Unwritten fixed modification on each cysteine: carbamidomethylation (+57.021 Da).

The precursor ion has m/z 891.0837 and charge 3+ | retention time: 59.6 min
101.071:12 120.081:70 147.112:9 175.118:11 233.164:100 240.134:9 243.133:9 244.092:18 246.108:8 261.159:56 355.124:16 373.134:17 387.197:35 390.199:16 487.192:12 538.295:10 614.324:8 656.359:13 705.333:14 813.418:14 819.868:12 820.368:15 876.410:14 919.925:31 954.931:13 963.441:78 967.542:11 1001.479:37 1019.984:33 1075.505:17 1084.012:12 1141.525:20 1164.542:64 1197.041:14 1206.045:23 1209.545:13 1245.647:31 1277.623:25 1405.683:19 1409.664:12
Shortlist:
1) FLEDQLSSLNDSLNYQREENEK, almost certain
Modified residues: none
Precursor error: -4.4 ppm
Bonds covered: 12 of 21
Protein match: GRIP and coiled-coil domain-containing protein 2-like (LOC116301995, A0A6P8IJG5)
Ions assigned: 101.07 (immonium Q), 120.08 (immonium F), 147.11 (y1), 233.16 (a2), 243.13 (LE internal), 244.09 (DQ internal), 261.16 (b2), 355.12 (EDQ-18 internal), 373.13 (EDQ internal), 390.20 (b3), 705.33 (y11(2+)), 819.87 (y13(2+)), 820.37 (y13(2+) isotope), 876.41 (y14(2+)), 919.93 (y15(2+)), 954.93 (y16-17(2+)), 963.44 (y16(2+)), 1019.98 (y17(2+)), 1075.51 (y18-17(2+)), 1084.01 (y18(2+)), 1141.53 (b19(2+)), 1197.04 (y20-18(2+)), 1206.05 (y20(2+)), 1209.55 (y9), 1409.66 (y11)

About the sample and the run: Source organism: Actinia fragacea. Sample conditions: material: nematocysts; extract: SDT buffer protein extract, trypsin digest. Digested with trypsin. Source instrument: Q Exactive HF.